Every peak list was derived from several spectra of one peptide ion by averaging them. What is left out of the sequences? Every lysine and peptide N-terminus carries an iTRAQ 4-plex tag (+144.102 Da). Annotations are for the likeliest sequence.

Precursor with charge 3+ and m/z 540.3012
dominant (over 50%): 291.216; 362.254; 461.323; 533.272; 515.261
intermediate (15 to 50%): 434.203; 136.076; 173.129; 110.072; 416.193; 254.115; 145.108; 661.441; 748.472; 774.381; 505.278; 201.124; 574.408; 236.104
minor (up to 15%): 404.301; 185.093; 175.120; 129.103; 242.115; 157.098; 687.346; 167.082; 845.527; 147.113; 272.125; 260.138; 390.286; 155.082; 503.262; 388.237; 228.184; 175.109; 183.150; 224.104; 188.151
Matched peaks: 145.108: intact tag, 155.082: internal-PG, 157.098: internal-SP-CO, 167.082: internal-SP-H2O, 173.129: internal-SI-CO, 185.093: internal-SP, 201.124: internal-SI, 224.104: internal-PGS-H2O, 242.115: internal-PGS, 254.115: internal-SPS-H2O, 260.138: b1+, 272.125: internal-SPS, 291.216: y1+, 362.254: y2+, 416.193: b3-H2O+, 434.203: b3+, 461.323: y3+, 505.278: a4+, 515.261: b4-H2O+, 533.272: b4+, 574.408: y4+, 661.441: y5+, 687.346: b6+, 748.472: y6+, 774.381: b7+, 845.527: y7+
Candidate sequences:
1. DSSVPGSPSSIVAK: 0.99
Mods: only the fixed ones
Calculated mass: 1617.8817 Da
Explained intensity: 81%

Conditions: The sample comes from Plasmodium falciparum. Fragment ions were generated by HCD.